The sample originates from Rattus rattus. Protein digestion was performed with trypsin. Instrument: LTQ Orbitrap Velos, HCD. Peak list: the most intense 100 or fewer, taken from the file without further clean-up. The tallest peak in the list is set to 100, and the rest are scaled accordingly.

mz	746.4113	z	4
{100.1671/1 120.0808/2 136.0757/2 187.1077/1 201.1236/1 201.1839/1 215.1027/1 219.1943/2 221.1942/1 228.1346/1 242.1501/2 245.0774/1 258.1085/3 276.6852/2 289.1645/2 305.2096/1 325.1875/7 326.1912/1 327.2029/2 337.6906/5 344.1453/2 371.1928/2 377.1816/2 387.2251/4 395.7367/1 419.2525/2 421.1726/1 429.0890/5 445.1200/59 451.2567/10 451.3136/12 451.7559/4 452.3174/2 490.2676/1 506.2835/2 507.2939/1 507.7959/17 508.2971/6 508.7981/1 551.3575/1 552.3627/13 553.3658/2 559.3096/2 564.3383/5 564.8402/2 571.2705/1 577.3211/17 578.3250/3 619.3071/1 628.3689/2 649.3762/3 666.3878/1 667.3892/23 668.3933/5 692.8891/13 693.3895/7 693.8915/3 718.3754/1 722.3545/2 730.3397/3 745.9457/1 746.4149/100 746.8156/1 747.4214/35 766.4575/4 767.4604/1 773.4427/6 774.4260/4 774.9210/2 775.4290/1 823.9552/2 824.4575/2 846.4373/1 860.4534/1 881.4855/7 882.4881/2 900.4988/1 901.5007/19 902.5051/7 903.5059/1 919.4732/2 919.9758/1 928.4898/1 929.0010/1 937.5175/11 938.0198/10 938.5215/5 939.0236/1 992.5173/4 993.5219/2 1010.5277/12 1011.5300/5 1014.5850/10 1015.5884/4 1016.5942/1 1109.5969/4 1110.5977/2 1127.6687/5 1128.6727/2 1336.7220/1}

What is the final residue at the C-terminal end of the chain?
That is lysine (K).

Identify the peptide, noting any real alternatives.
#1 [iTRAQ8plex]-NSAPVQILQEYVNLVEDVDTK[iTRAQ8plex] | 99%

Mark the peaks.
136.0757 [Y immonium] | 187.1077 [int(DV-CO)] | 215.1027 [int(DV)] | 228.1346 [int(VQ)] | 242.1501 [int(QI)] | 245.0774 [int(ED)] | 258.1085 [int(QE)] | 276.6852 [y2++] | 305.2096 [whole tag] | 325.1875 [int(PVQ)] | 326.1912 [int(PVQ) 13C] | 327.2029 [int(VNL)] | 344.1453 [int(VED)] | 371.1928 [int(LQE)] | 377.1816 [int(YVN)] | 419.2525 [b1+] | 421.1726 [int(QEY)] | 451.3136 [y1+] | 452.3174 [y1+ 13C] | 490.2676 [int(YVNL)] | 506.2835 [b2+] | 507.2939 [b2+ 13C] | 551.3575 [int(PVQIL)] | 552.3627 [y2+] | 553.3658 [y2+ 13C] | 559.3096 [b3-H2O+] | 577.3211 [b3+] | 578.3250 [b3+ 13C] | 649.3762 [y3-H2O+] | 667.3892 [y3+] | 668.3933 [y3+ 13C] | 746.4149 [parent++++] | 766.4575 [y4+] | 767.4604 [y4+ 13C] | 773.4427 [b5+] | 881.4855 [y5+] | 882.4881 [y5+ 13C] | 901.5007 [b6+] | 902.5051 [b6+ 13C] | 903.5059 [b6+ 13C2] | 919.4732 [y13-H2O++] | 919.9758 [y13-H2O++ 13C] | 992.5173 [y6-H2O+] | 993.5219 [y6-H2O+ 13C] | 1010.5277 [y6+] | 1011.5300 [y6+ 13C] | 1014.5850 [b7+] | 1015.5884 [b7+ 13C] | 1016.5942 [b7+ 13C2] | 1109.5969 [y7+] | 1110.5977 [y7+ 13C] | 1127.6687 [b8+] | 1128.6727 [b8+ 13C] | 1336.7220 [y9+]

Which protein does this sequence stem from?
Spermatogenesis-defective protein 39 homolog (Vipas39, Q5PQN6, Rattus norvegicus), residues 384 to 404; the same sequence is also encoded elsewhere (other genes: 1).

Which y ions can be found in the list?
y1, y2, y3, y4, y5, y6, y7 and y9.

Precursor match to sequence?
The deviation from the calculated m/z of 746.4115 is -0.3 ppm.

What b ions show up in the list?
b1, b2, b3, b5, b6, b7 and b8.